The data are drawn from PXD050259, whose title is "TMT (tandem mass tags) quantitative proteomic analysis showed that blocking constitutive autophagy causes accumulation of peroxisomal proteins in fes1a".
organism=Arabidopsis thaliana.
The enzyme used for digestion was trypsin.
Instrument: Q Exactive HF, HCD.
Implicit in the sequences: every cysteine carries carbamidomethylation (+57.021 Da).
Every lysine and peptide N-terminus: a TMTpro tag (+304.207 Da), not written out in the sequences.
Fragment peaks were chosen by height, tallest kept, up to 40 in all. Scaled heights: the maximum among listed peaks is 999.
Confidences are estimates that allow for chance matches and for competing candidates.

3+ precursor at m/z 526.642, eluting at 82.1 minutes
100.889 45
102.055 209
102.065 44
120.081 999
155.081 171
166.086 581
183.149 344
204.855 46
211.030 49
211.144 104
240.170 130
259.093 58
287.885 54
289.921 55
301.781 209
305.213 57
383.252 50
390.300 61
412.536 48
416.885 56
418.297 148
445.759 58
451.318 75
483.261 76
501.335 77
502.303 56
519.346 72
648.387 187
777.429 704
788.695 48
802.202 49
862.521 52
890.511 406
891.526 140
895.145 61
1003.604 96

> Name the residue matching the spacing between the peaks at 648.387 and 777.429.
The observed gap, 129.042, agrees with the residue mass of glutamate (E), 129.043.

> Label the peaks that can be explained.
166.086  y1+
418.297  b1+
519.346  b2+
648.387  b3+
777.429  b4+
890.511  b5+
1003.604  b6+
501.335  b2-H2O+
390.300  a1+
862.521  a5+
155.081  internal GP
183.149  internal PI-CO
211.144  internal PI
259.093  internal EE
102.055  immonium E
120.081  immonium F
305.213  cleaved tag

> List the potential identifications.
LTEEILAAGPIF
How sure: very strong

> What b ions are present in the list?
b1, b2, b3, b4, b5 and b6.

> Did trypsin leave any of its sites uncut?
None.

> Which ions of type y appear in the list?
y1.